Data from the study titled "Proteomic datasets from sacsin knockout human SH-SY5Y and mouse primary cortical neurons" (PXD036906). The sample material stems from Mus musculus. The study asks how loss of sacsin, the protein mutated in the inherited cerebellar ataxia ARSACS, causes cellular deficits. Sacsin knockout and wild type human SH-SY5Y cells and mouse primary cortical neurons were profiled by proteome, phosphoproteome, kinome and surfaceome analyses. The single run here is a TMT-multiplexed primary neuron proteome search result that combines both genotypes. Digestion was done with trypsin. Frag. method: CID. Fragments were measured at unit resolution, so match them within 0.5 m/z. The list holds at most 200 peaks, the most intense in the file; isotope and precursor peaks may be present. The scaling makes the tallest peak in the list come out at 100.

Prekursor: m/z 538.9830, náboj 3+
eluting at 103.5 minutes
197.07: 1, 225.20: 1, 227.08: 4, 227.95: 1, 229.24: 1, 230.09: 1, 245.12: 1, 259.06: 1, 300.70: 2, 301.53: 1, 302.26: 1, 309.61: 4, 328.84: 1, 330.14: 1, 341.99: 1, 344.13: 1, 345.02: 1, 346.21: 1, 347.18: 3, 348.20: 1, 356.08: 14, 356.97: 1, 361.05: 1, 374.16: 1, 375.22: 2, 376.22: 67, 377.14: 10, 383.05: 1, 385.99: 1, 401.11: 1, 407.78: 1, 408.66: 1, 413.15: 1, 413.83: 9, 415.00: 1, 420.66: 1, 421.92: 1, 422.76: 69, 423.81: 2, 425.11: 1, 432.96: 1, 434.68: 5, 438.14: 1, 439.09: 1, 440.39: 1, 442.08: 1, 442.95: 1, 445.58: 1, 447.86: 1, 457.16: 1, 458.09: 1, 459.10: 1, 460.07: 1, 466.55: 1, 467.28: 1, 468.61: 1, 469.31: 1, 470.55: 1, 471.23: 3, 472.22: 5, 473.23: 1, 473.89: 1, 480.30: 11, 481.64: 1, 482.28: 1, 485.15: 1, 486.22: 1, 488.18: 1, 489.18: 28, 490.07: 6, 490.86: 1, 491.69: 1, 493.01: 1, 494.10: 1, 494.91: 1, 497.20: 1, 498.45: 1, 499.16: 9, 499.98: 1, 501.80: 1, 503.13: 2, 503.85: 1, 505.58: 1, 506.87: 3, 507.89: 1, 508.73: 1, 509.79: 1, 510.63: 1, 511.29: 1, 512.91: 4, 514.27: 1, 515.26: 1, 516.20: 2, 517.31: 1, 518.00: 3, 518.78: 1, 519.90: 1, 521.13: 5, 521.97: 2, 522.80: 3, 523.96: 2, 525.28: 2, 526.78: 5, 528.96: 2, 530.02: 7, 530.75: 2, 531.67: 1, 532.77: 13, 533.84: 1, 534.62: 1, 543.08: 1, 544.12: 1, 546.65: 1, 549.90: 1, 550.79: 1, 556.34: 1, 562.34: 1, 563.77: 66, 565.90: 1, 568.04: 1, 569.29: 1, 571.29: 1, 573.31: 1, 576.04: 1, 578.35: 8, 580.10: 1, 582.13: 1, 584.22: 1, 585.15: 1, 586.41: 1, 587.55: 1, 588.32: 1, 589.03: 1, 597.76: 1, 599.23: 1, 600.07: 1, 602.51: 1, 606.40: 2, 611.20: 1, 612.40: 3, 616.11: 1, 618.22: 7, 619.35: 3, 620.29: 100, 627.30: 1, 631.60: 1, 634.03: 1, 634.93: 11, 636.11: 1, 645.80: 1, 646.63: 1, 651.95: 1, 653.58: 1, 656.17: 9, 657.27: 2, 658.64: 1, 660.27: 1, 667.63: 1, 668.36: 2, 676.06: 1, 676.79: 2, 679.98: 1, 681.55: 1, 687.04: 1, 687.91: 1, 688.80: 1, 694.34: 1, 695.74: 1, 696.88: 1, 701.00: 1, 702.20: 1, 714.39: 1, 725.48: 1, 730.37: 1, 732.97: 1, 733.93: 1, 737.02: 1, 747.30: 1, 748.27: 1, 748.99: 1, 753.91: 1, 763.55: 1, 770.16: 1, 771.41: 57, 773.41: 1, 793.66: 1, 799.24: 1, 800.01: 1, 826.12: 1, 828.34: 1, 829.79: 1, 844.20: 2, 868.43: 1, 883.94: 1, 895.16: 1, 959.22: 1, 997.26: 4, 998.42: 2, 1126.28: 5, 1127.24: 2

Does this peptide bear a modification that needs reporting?
Yes, this peptide has a TMT 6/10/11-plex tag on the N-terminus and a TMT 6/10/11-plex tag on K10.

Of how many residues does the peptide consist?
The peptide has 10 residues.

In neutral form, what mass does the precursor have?
Result 1613.927 Da; calc: (m/z − 1.00728) × 3.

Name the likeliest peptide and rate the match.
(tmt)-VDVLDPEELK(tmt) (prob. 0.99)

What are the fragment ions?
mz,ion
620.29,b9++
422.76,y5++
376.22,y1
563.77,b8++
771.41,b5
489.18,y2
532.77,precursor-H2O+++
634.93,y9-H2O++
480.30,y6++
377.14,y1 iso1
499.16,b7++
656.17,b4
413.83,y5-H2O++
618.22,y3
1126.28,b8
434.68,b6++
472.22,y2-NH3
997.26,b7
309.61,y3++
619.35,y3 iso1
525.28,b3-H2O
1127.24,b8 iso1
657.27,b4 iso1
998.42,b7 iso1
473.23,y2-NH3 iso1